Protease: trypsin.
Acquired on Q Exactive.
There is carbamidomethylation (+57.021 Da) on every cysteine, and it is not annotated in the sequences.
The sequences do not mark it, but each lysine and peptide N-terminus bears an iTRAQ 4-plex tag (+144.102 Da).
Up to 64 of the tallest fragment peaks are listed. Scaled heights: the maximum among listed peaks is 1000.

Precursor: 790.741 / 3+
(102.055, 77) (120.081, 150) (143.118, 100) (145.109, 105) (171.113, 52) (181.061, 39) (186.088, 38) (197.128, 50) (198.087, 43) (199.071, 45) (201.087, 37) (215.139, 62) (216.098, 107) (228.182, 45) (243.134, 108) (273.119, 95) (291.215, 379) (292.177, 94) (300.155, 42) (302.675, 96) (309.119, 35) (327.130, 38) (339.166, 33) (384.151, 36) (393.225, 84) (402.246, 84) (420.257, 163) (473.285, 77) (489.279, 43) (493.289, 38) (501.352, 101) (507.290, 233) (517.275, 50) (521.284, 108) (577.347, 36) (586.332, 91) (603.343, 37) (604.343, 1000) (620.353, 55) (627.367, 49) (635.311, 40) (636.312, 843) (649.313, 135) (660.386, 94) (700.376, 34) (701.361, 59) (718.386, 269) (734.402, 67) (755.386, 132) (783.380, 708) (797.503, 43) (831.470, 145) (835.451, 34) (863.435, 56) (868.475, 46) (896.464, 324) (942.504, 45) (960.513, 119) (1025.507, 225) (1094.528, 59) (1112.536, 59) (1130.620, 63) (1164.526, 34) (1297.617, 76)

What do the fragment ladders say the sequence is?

The precursor at m/z 790.741 with charge 3+ has a neutral mass of 2369.201 Da.

Reading from the C-terminal end, the y series starts at water plus a proton (19.018):
y1 291.215: +272.197 = K(+144.10)
y2 420.257: +129.042 = E
y3 507.290: +87.033 = S
y4 604.343: +97.053 = P
y5 718.386: +114.043 = N
y6 831.470: +113.084 = L/I
y7 960.513: +129.043 = E
y9 1130.620: +170.107 = possibly A + V, or G + L/I (order not shown)
Whole peptide (MH+) minus the last y ion: 1239.59 = a gap, left open

The b ladder begins at 1.007 (a proton) and is read from the N-terminus:
b1 292.177: +291.170 = F with the terminal +144.10
b2 393.225: +101.048 = T
b3 521.284: +128.059 = Q
b4 636.312: +115.028 = D
b5 783.380: +147.068 = F
b6 896.464: +113.084 = L/I
b7 1025.507: +129.043 = E
b8 1112.536: +87.029 = S
b10 1297.617: +185.081 = possibly A + N, or G + Q (order not shown)

Between the cleavages of b 1112.536 and y 1130.620, by the precursor mass: 128.06 = Q
Between the cleavages of b 1297.617 and y 1130.620, by the precursor mass: 57.02 = G
Between the cleavages of b 1297.617 and y 960.513, by the precursor mass: 113.09 = L/I

The matched sequence, FTQDFLESQGIELNPSEK, has a theoretical mass of 2369.199 Da. These steps cannot tell L from I.

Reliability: firm, 99%
Fragment assignments:
imm E: 102.055
imm F: 120.081
internal GI-CO: 143.118
tag ion: 145.109
internal GI: 171.113
internal QG: 186.088
internal SQ-H2O: 198.087
internal LE-CO: 215.139
internal SQ: 216.098
internal LE: 243.134
internal SQG: 273.119
y1: 291.215
b1: 292.177
internal GIE: 300.155
y4^2: 302.675
b2: 393.225
y2-H2O: 402.246
y2: 420.257
y3-H2O: 489.279
a3: 493.289
y3: 507.290
b3: 521.284
y4-H2O: 586.332
y4: 604.343
b4: 636.312
y5-H2O: 700.376
y5-NH3: 701.361
y5: 718.386
a5: 755.386
b5: 783.380
y6: 831.470
a6: 868.475
b6: 896.464
y7-H2O: 942.504
y7: 960.513
b7: 1025.507
b8-H2O: 1094.528
b8: 1112.536
y9: 1130.620
b10: 1297.617